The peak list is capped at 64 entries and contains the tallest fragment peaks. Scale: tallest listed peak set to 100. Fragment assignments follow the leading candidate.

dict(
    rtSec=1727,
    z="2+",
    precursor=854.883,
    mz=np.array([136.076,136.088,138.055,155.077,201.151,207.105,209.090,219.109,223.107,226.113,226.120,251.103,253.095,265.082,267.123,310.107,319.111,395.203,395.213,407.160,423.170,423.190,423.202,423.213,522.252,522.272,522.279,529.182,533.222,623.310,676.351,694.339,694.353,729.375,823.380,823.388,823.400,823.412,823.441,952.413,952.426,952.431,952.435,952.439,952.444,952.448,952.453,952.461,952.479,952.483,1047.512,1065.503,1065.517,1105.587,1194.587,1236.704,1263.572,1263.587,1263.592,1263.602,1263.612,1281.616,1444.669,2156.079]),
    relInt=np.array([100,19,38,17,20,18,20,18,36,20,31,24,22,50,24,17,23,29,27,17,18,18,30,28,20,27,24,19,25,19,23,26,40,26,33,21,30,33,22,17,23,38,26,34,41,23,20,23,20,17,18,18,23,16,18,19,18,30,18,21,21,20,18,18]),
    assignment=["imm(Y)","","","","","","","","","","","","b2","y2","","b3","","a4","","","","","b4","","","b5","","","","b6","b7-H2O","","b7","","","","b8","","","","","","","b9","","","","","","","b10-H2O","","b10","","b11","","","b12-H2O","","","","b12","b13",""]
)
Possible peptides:
* HDGIVTAEELESYMD (99%)
Molecular formula: C72H109N17O29S
Share of listed intensity explained: 34%
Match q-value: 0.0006
Protein match: 45 kDa calcium-binding protein (SDF4, Q9BRK5)
Stretches of unproven order: H1-D2, M14-D15

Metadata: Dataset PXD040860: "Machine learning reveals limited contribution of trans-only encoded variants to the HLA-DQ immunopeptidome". This sample is of Homo sapiens origin. Sample details: run type: fraction series; strain: IHW09060; material: HLA-homozygous B lymphoblastoid cells; medium: RPMI with 15% fetal bovine serum and sodium pyruvate; extract: HLA-DQ-bound peptides (SPVL3 antibody affinity eluate); fraction: RP-HPLC fraction 24. Prep note: protease digestion skipped. Measurements were performed with TripleTOF 5600 as the instrument.